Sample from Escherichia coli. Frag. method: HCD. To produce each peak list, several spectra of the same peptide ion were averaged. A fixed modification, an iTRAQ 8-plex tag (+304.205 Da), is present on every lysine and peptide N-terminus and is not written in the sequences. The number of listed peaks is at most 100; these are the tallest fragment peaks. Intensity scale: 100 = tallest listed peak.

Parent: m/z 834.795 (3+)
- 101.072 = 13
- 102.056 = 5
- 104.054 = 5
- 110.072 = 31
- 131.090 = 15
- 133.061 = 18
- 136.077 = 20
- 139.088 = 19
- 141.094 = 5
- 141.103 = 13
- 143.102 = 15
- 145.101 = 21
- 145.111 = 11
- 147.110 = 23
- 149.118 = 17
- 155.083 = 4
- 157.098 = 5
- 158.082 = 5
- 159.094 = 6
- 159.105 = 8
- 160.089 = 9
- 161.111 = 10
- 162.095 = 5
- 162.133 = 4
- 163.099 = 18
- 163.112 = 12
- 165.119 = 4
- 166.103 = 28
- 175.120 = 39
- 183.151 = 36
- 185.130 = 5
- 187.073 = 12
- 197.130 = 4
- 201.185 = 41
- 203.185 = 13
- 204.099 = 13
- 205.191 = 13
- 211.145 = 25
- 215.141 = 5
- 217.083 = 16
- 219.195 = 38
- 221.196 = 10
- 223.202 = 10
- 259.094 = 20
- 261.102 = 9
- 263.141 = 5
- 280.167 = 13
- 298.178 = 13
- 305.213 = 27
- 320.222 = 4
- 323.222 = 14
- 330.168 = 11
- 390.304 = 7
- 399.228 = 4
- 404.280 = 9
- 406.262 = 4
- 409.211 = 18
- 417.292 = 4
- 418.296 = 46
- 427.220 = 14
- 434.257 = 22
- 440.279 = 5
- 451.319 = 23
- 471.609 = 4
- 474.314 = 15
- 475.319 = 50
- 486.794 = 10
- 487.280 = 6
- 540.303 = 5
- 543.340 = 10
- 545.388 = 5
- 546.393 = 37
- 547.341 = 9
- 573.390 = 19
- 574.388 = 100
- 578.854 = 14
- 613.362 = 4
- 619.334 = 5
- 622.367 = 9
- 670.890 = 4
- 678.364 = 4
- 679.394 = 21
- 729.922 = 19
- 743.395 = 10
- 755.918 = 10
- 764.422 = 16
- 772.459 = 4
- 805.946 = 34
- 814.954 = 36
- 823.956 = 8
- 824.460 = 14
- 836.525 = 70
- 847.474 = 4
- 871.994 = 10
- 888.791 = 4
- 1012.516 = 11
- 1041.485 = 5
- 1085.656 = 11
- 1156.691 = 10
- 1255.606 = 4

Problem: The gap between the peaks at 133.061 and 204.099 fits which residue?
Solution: Gap 71.038: alanine (A), residue mass 71.037.

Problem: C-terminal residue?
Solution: It is asparagine (N).

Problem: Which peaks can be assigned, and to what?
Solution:
ion	m/z
imm(E)	102.056
y1	133.061
y2-17	187.073
y2	204.099
whole tag	305.213
b3-18^2+	320.222
b1	404.280
b6^2+	486.794
b7^2+	543.340
b8^2+	578.854
b9-18^2+	613.362
b9^2+	622.367
b10-17^2+	670.890
b10^2+	679.394
b11^2+	729.922
y7	743.395
b12-18^2+	764.422
b4	772.459
b13-18^2+	814.954
b13^2+	823.956
b13^2+ isotope	824.460
b14-17^2+	871.994
b7	1085.656
b8	1156.691

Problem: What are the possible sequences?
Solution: VRPDTVLASNTSTIPISELAN
Match confidence: almost certain

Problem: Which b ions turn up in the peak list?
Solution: b1, b4, b6, b7, b8, b9, b10, b11 and b13.